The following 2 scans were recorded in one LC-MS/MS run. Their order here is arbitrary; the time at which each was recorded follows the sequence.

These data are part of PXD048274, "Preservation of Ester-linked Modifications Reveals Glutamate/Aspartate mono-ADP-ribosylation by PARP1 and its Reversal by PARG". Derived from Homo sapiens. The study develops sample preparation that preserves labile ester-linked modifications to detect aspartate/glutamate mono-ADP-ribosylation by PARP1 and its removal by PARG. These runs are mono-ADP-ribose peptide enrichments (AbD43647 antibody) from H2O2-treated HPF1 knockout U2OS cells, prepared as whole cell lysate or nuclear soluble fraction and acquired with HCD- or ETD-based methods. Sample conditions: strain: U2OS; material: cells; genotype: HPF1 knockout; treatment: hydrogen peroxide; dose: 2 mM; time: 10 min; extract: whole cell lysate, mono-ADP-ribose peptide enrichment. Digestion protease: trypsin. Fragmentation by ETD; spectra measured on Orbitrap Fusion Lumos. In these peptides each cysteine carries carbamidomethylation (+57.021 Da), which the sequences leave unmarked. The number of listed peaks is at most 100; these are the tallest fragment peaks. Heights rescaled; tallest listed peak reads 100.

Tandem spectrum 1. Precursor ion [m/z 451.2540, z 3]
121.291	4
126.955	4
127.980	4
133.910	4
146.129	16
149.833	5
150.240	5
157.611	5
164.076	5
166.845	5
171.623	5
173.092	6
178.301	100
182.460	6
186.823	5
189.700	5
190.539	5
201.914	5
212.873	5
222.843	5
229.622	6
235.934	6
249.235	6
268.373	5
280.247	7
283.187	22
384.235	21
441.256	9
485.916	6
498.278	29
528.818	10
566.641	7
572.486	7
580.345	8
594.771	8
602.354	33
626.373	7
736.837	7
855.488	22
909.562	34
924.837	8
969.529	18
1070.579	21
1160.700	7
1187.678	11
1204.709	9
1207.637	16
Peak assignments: 146.129: c1+, 283.187: c2+, 384.235: c3+, 441.256: c4+, 498.278: c5+, 528.818: c10++, 602.354: c11++, 626.373: c6+, 855.488: z7+, 909.562: c9+, 969.529: z9+, 1070.579: z10+, 1207.637: z11+
Likeliest peptide: KHTGGKILGFFF, confident
Elution time: 103.8 minutes

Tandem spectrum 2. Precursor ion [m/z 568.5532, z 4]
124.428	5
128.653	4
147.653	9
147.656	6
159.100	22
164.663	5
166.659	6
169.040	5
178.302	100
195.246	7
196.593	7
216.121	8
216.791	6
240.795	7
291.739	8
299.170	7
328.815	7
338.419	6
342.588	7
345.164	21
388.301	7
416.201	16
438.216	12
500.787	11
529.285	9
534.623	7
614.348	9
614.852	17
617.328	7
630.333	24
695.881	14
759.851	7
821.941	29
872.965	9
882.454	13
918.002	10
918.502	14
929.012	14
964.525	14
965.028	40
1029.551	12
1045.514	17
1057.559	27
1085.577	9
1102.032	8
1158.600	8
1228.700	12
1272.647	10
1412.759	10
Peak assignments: 159.100: z1+, 216.121: z2+, 345.164: z3+, 416.201: z4+, 438.216: c3+, 500.787: z9++, 529.285: z5+, 614.348: z11++, 630.333: z6+, 695.881: z12++, 821.941: c13++, 882.454: c7+, 918.002: z16++, 918.502: z16++ M+1, 929.012: c15++, 964.525: c16++, 1045.514: c8+, 1057.559: c18++, 1158.600: c9+, 1228.700: z11+H+, 1272.647: c10+
Likeliest peptide: FICIYPAYLNNKKTIAEGR, confident
Elution time: 87.8 minutes